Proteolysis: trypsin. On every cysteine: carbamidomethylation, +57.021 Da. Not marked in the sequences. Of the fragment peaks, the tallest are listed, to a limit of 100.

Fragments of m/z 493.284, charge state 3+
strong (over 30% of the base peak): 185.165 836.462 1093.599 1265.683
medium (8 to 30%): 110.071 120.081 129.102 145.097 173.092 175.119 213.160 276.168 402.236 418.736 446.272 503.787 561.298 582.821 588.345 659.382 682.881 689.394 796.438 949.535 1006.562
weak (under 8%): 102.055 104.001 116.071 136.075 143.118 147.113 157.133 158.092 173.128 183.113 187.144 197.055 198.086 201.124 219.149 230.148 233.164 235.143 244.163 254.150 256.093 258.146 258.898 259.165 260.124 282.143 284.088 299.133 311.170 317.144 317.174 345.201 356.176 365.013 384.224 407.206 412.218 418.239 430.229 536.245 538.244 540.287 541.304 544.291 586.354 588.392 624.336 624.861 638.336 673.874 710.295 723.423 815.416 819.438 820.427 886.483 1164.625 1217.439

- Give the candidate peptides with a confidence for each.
  IVTASGIFKDGTLR
Reliability: 99%

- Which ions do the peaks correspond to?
  1265.683	y12
1093.599	y10
836.462	y7
185.165	a2
446.272	y4
689.394	y6
561.298	y5
213.160	b2
175.119	y1
145.097	int(TA-CO)
173.092	int(TA)
1006.562	y9
682.881	y13^2+
120.081	Imm-F
582.821	y11^2+
503.787	y9^2+
418.736	y7^2+
276.168	int(FK)
317.144	int(TASG)
624.336	y12-H2O^2+
673.874	y13-H2O^2+
201.124	int(VT)
819.438	y7-NH3
345.201	y6^2+
183.113	int(VT-H2O)
173.128	int(VT-CO)
258.146	int(SGI)
260.124	int(TAS)
158.092	y1-NH3

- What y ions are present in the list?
  y1, y4, y5, y6, y7, y9, y10, y11, y12 and y13.

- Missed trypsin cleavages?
  The sequence shows 1: after K9.

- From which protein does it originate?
  DNA damage-binding protein 1 (SMACR_04731, A0A8S8ZEN6), residues 411 to 424.

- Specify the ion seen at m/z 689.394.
  Ion: y6. m/z: 689.394. Corresponds to the last 6 residues (KDGTLR), charge 1+.